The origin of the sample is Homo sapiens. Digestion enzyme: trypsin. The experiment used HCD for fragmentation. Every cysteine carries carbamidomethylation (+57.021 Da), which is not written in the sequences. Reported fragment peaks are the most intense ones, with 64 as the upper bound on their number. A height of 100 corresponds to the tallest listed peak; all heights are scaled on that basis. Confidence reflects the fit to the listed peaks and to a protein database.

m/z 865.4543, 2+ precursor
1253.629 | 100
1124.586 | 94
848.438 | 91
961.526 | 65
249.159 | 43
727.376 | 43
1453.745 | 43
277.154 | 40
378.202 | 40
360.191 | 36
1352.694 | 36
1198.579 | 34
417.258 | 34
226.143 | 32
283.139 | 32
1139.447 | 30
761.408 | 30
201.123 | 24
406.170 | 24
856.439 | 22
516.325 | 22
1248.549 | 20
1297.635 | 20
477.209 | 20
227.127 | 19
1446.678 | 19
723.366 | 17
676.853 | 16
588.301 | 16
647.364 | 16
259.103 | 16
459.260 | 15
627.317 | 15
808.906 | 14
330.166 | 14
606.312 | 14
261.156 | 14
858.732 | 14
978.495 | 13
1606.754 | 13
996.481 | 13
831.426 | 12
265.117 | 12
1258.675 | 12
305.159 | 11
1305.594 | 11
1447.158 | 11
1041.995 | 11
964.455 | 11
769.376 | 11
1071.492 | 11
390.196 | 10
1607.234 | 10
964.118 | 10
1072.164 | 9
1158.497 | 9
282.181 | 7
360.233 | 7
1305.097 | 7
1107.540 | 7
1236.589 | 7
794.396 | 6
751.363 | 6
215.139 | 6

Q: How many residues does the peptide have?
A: 15 residues long.

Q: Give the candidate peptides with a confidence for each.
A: LYTVEYLSNMVGGRK
Probability: 99%

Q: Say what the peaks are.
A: 1253.629 -> y11 | 1124.586 -> y10 | 848.438 -> y8 | 961.526 -> y9 | 249.159 -> a2 | 727.376 -> y13++ | 1453.745 -> y13 | 277.154 -> b2 | 378.202 -> b3 | 360.191 -> b3-H2O | 1352.694 -> y12 | 417.258 -> y4 | 761.408 -> y7 | 201.123 -> internal TV | 856.439 -> prec-H2O++ | 516.325 -> y5 | 676.853 -> y12++ | 588.301 -> b5-H2O | 647.364 -> y6 | 459.260 -> b4-H2O | 627.317 -> y11++ | 808.906 -> y14++ | 330.166 -> internal TVE | 606.312 -> b5 | 265.117 -> internal YT | 769.376 -> b6 | 360.233 -> y3 | 751.363 -> b6-H2O

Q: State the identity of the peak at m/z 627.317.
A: The peak at m/z 627.317 is assigned to y11++, which represents the last 11 residues (EYLSNMVGGRK), charge 2+.